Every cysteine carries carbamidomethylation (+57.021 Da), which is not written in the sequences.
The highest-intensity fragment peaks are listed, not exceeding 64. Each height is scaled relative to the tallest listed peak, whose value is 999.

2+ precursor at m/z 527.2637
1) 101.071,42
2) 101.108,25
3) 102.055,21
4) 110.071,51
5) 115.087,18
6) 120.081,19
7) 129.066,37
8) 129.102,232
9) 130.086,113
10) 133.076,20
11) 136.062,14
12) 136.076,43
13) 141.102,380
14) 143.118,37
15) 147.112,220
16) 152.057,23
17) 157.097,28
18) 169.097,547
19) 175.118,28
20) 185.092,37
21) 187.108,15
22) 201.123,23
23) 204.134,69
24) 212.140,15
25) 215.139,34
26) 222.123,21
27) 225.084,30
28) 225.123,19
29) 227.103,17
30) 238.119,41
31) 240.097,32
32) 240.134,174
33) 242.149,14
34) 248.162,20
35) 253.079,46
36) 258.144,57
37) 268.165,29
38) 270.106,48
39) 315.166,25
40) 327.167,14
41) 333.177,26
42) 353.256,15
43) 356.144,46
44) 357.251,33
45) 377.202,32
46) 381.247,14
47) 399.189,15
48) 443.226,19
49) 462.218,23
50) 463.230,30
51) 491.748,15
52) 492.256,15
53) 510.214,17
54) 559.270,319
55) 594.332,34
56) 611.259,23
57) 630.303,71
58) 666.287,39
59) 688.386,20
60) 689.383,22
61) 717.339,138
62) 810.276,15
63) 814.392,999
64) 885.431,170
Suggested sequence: APAPSAPEEGK
Chance of being right: 99%
Lower-ranked matches: -
Mods: none
Chemical formula: C45H72N12O17
Monoisotopic mass: 1052.5138 Da
Bonds covered: 10 of 10
Source protein: SUMO-activating enzyme subunit 2 (uba2, Q7SXG4)
Protein positions: 559-569
Protein's organism: Danio rerio
Order not fixed by the main ion series: none
Identified fragments: 101.11 K immonium, 102.06 E immonium, 129.10 y1-H2O, 130.09 y1-NH3, 141.10 a2, 147.11 y1, 157.10 internal PS-CO, 169.10 b2, 185.09 internal PS, 187.11 y2-NH3, 204.13 y2, 212.14 a3, 222.12 b3-H2O, 227.10 internal PE, 240.13 b3, 315.17 y3-H2O, 327.17 internal APSA, 333.18 y3, 356.14 internal PEE, 399.19 y8-NH3^2, 462.22 y4, 491.75 y10^2, 559.27 y5, 630.30 y6, 717.34 y7, 814.39 y8, 885.43 y9

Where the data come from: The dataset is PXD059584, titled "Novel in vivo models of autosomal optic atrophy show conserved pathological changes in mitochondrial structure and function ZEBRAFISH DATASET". This one is from Danio rerio. The sample: material: larval heads. Enzymatic digestion was performed using trypsin. Run on Q Exactive. Note that fragments of known charge are reported as if singly charged.